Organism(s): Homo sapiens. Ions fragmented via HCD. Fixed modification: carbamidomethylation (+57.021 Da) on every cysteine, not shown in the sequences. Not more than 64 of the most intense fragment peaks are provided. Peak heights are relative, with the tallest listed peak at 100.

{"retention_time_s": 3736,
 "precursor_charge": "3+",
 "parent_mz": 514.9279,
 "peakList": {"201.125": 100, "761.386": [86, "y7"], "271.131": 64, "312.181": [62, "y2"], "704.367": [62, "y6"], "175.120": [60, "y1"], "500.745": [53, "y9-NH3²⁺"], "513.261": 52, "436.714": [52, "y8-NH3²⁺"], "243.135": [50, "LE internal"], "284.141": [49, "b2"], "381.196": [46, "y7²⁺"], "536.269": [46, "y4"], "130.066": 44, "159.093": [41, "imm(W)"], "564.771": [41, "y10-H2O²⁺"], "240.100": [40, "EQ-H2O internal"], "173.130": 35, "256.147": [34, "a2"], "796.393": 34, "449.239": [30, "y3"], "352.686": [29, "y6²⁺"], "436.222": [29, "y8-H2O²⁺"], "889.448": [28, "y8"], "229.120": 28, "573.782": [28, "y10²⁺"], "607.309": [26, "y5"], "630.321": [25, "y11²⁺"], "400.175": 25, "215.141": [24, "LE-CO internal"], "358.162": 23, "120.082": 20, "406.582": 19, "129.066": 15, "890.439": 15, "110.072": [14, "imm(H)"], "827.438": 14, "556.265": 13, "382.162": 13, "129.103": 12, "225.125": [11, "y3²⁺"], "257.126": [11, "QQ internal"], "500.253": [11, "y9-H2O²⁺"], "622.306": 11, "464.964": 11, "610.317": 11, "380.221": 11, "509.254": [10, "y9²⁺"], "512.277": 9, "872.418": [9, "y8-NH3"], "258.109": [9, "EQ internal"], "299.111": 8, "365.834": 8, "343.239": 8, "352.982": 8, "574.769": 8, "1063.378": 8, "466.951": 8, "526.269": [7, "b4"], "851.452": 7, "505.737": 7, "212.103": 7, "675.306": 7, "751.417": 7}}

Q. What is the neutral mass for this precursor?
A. Result 1541.762 Da; calc: (m/z − 1.00728) × 3.

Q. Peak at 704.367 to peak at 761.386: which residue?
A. Difference 57.019, in line with glycine (G) (residue mass 57.021).

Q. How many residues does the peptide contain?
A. Number of residues: 13.

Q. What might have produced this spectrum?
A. PWLEQQGPASHHR (confidence 0.99)

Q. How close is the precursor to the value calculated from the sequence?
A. The error is +8.5 ppm, given a calculated m/z of 514.9235.

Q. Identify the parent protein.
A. Gastrin (GAST, P01350), residues 45 to 57.

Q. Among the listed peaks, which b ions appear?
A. b2 and b4.

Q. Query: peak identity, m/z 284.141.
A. m/z 284.141 is assigned as b2, that is, the first 2 residues (PW), charge 1+.